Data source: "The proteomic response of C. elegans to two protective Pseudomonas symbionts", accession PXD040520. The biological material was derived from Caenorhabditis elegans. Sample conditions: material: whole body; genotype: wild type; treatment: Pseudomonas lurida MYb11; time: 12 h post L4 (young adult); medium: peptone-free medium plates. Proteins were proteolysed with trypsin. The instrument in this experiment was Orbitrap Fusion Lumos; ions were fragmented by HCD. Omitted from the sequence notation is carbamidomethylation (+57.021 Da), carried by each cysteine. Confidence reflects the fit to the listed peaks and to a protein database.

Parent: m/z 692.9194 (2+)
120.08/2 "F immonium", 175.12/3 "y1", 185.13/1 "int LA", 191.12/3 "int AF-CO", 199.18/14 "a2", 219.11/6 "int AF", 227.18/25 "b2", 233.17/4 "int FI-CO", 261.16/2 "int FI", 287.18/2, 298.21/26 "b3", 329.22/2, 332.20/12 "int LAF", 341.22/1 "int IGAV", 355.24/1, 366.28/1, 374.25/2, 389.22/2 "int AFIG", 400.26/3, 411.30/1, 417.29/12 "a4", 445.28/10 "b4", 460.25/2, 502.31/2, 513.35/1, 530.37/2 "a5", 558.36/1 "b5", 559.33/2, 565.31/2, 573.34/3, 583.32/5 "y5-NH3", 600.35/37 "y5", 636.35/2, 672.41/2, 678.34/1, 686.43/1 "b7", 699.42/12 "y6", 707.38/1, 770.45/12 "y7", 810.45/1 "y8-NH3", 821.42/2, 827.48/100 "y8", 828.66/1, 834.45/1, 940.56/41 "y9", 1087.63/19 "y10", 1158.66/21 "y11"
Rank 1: LLAFIGAVPQTVR
Probability: 0.99
Modifications: none; Elemental formula: C65H109N17O16; Precursor mass error: +0.3 ppm; Explained intensity: 92%; Bonds covered: 8 of 12; Source protein: Probable glycylpeptide N-tetradecanoyltransferase (nmt-1, P46548); Location: 175-187; Order taken from the database: P9-V12